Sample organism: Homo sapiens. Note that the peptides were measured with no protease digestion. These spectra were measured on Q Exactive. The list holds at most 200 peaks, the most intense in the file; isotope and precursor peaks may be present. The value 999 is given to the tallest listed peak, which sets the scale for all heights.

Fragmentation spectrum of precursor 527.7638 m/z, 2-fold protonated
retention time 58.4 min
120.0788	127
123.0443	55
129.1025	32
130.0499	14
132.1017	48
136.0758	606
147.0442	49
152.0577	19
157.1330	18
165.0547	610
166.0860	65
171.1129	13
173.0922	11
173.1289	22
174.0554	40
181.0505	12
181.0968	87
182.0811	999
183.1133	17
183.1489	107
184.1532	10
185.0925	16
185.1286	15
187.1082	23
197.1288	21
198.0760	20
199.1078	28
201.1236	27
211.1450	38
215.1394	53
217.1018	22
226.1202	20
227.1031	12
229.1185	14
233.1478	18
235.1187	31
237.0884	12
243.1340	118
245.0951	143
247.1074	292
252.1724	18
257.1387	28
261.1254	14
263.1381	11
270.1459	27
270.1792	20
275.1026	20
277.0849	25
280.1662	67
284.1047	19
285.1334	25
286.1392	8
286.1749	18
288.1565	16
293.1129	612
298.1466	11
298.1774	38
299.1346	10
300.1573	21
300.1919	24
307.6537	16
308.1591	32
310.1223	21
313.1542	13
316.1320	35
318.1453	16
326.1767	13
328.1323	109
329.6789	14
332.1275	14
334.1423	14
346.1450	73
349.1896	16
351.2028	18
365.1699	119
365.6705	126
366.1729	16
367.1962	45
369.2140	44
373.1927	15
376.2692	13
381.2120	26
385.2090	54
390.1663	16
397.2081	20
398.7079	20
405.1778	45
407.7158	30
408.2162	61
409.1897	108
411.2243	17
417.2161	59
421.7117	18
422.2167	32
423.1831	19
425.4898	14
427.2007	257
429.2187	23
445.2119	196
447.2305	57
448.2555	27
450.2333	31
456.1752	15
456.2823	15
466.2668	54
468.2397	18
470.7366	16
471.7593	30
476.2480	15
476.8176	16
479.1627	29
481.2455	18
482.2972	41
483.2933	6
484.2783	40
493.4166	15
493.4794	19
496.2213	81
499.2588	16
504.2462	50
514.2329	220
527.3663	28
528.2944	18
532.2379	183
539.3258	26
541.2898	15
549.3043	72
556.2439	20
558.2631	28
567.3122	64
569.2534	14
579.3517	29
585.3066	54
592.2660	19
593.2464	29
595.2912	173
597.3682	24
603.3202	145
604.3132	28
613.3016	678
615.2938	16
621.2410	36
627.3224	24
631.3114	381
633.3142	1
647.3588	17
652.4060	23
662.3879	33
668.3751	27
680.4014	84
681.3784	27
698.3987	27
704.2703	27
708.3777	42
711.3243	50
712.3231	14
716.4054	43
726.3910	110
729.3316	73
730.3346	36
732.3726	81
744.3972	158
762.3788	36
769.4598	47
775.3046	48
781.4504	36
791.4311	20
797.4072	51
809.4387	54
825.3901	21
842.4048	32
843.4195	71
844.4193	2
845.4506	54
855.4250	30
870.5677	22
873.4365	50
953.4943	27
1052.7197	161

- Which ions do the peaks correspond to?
  182.0811 y1+ +Y
245.0951 b2+ +M[Oxidation]P
346.1450 b3+ +T
445.2119 b4+ +V
532.2379 b5+ +S
631.3114 b6+ +V
744.3972 b7+ +L
873.4365 b8+ +E
293.1129 y2-H2O+
181.0968 b2-CH4SO+
328.1323 b3-H2O+
381.2120 b4-CH4SO+
427.2007 b4-H2O+
514.2329 b5-H2O+
567.3122 b6-CH4SO+
613.3016 b6-H2O+
680.4014 b7-CH4SO+
726.3910 b7-H2O+
809.4387 b8-CH4SO+
855.4250 b8-H2O+
217.1018 a2+
318.1453 a3+
417.2161 a4+
504.2462 a5+
603.3202 a6+
716.4054 a7+
171.1129 int(PT-CO)
173.1289 int(TV-CO)
183.1133 int(TV-H2O)
187.1082 int(VS)
199.1078 int(PT)
201.1236 int(TV)
215.1394 int(LE-CO)
243.1340 int(LE)
270.1459 int(TVS-H2O)
280.1662 int(PTV-H2O)
286.1749 int(VSV)
288.1565 int(TVS)
298.1774 int(PTV)
300.1919 int(SVL)
385.2090 int(PTVS)
484.2783 int(PTVSV)
136.0758 Y immonium

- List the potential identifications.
  M[Oxidation]PTVSVLEY
Reliability: 0.98

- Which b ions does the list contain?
  b2, b3, b4, b5, b6, b7 and b8.

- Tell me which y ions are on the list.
  y1.

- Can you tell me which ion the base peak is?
  m/z 182.0811, ion y1+, the last residue (Y), charge 1+.